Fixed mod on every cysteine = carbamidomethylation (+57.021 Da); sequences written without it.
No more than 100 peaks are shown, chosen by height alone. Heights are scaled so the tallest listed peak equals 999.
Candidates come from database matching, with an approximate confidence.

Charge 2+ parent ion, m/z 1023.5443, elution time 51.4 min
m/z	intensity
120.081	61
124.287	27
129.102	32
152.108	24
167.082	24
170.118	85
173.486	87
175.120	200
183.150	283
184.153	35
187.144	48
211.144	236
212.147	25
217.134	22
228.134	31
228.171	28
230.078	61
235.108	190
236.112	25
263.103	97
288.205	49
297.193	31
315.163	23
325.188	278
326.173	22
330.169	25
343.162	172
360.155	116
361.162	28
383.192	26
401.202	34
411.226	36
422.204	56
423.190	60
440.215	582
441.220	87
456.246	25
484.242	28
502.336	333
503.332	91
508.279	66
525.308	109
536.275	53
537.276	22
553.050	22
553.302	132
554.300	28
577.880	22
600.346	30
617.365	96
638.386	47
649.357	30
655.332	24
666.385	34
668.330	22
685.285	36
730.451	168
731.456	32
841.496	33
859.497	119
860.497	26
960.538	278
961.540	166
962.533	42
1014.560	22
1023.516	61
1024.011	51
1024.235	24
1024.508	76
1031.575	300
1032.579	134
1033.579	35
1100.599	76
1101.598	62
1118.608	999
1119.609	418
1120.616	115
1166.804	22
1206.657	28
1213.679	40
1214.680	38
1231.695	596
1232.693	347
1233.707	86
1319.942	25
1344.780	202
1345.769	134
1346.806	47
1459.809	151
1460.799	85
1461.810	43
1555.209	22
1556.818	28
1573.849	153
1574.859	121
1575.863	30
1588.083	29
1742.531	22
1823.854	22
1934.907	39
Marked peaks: 120.081 imm(F); 175.120 y1; 183.150 int(PL-28); 184.153 int(PL-28)+i; 211.144 int(PL); 212.147 int(PL)+i; 228.134 int(LN); 230.078 int(ND); 235.108 a2; 236.112 a2+i; 263.103 b2; 288.205 y2; 325.188 int(PLN); 330.169 int(DK[hydroxyisobutyryl]); 343.162 int(LND); 360.155 b3; 361.162 b3+i; 440.215 int(PLND); 441.220 int(PLND)+i; 456.246 int(LNDL); 502.336 y3; 553.302 int(PLNDL); 554.300 int(PLNDL)+i; 617.365 y4; 666.385 int(PLNDLL); 685.285 b6-17; 730.451 y5; 731.456 y5+i; 859.497 y6; 860.497 y6+i; 960.538 y7; 961.540 y7+i; 1014.560 y8-17; 1031.575 y8; 1032.579 y8+i; 1033.579 y8+2i; 1100.599 y9-18; 1101.598 y9-18+i; 1118.608 y9; 1119.609 y9+i; 1120.616 y9+2i; 1213.679 y10-18; 1214.680 y10-18+i; 1231.695 y10; 1232.693 y10+i; 1344.780 y11; 1459.809 y12; 1556.818 y13-17; 1573.849 y13; 1574.859 y13+i; 1575.863 y13+2i
Best match: DFPLNDLLSATELDK[hydroxyisobutyryl]IR (prob. 0.90)
Modifications: hydroxyisobutyrylation on K15
Elemental formula: C91H148N22O31
Explained intensity: 79%
Cleavages seen: 15 of 16
Protein: Cytoplasmic dynein 1 heavy chain 1 (Dync1h1, Q9JHU4)
Residues: 336-352
Organism: Mus musculus
Order taken from the database: D1-F2

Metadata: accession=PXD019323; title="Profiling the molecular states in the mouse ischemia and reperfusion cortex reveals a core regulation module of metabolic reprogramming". Species sampled: Mus musculus. enzyme=trypsin. MS2 spectra: HCD, acquired on Q Exactive Plus.